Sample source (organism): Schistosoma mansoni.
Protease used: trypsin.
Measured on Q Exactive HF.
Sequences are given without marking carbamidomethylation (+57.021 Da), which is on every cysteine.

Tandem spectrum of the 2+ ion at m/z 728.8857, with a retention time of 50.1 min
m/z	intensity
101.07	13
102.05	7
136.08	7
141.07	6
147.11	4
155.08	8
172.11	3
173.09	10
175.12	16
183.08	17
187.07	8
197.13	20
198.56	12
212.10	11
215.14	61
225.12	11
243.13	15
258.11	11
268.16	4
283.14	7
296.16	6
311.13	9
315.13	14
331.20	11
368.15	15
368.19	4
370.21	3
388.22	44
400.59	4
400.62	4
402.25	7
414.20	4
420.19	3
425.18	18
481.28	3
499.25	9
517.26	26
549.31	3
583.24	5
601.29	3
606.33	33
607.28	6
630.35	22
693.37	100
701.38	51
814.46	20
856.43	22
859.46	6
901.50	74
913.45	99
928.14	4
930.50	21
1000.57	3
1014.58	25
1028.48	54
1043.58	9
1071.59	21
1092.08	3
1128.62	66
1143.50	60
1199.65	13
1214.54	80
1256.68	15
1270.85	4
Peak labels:
a1 102.05
y1 147.11
a2 173.09
b2-H2O 183.08
b3 258.11
b4-H2O 311.13
y3 331.20
b5-H2O 368.15
y4-H2O 370.21
y4 388.22
b6-H2O 425.18
y5-H2O 499.25
y5 517.26
y6 630.35
y7 701.38
y8 814.46
y9 901.50
y10 1014.58
y11 1071.59
y12 1128.62
y13 1199.65
y14 1256.68
Plausible peptides:
* EAGAGGLSIAIEGPSK, confident, 99%
PTMs: none; Elemental formula: C62H105N17O23; Monoisotopic mass: 1455.7569 Da; Precursor mass error: -0.1 ppm; Share of listed intensity explained: 39%; Neutral mass: 1455.757 Da
Probably co-isolated: ELADDGYSGFQVR [z=2] - y1 175.12, b2 243.13, y3 402.25, y5 606.33, y6 693.37, y7 856.43, y8 913.45, y9 1028.48, y10 1143.50, y11 1214.54